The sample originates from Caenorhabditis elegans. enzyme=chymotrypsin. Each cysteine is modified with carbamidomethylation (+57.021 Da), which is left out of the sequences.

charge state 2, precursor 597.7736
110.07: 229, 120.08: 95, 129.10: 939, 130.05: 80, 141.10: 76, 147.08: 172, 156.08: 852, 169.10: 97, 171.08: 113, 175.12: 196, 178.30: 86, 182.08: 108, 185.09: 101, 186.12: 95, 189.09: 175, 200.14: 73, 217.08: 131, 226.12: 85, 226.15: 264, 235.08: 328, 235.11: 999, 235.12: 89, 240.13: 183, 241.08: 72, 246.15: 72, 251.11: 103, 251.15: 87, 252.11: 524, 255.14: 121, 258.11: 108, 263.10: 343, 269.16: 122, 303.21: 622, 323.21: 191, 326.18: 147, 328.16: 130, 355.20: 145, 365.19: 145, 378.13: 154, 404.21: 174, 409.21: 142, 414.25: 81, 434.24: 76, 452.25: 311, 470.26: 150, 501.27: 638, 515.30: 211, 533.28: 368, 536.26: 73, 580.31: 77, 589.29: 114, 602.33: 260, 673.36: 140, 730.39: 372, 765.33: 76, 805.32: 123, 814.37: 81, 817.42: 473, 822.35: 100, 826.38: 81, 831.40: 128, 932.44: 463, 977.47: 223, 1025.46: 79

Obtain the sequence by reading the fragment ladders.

Precursor neutral mass is 1193.533 Da (m/z 597.7736, charge state 2+).

y series, read from the C-terminus, beginning at water plus a proton (19.018):
y1 175.12: +156.10 = R
y2 303.21: +128.09 = K
y4 515.30: +212.09 = a gap that fits D + P (order open)
y5 602.33: +87.03 = S
y6 673.36: +71.03 = A
y7 730.39: +57.03 = G
y8 817.42: +87.03 = S
y9 932.44: +115.02 = D
Beyond the last y ion, up to the whole peptide (MH+): 262.10 = a gap that fits D + F, or M + M (order open)

Series: b; read from: N-terminus; start: a proton (1.007):
b2 263.10: +262.09 = a gap that fits D + F, or M + M (order open)
b3 378.13: +115.03 = D

What the steps support is {262.09}DSGAS{212.09}KR; they leave the rest open.

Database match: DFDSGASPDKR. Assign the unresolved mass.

262.09: DF, 262.095 by calculation
212.09: PD, 212.080 by calculation
Its calculated mass is 1193.531 Da, and the precursor gives 1193.533.

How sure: 0.99
Peak identities: 120.08 [Imm-F] | 175.12 [y1] | 235.11 [a2] | 263.10 [b2] | 303.21 [y2] | 378.13 [b3] | 409.21 [y8(2+)] | 515.30 [y4] | 602.33 [y5] | 673.36 [y6] | 730.39 [y7] | 817.42 [y8] | 932.44 [y9]